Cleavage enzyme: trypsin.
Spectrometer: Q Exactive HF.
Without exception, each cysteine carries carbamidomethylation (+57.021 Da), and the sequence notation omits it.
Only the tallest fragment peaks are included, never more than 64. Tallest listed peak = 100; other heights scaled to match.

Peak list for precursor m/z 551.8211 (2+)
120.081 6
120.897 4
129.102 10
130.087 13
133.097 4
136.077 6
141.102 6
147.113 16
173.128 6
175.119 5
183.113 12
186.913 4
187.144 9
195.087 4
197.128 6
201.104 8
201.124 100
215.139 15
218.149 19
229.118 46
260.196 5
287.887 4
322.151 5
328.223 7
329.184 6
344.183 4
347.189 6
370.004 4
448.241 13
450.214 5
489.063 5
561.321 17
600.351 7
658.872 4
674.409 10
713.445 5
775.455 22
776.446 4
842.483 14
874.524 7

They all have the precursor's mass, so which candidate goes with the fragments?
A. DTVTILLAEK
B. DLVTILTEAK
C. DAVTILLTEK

The answer is DLVTILTEAK, option B. Looking at matched b and y ions, we get 2 for A, 9 for B and 1 for C.

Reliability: very high
Ions assigned:
a2: 201.124
b2: 229.118
y7: 775.455
y2: 218.149
y5: 561.321
y1: 147.113
internal-TI: 215.139
y4: 448.241
y1-NH3: 130.087
y1-H2O: 129.102
y6: 674.409
internal-TI-CO: 187.144
y8: 874.524
internal-TIL: 328.223
y3-H2O: 329.184
internal-TI-H2O: 197.128
y3: 347.189
internal-LTE: 344.183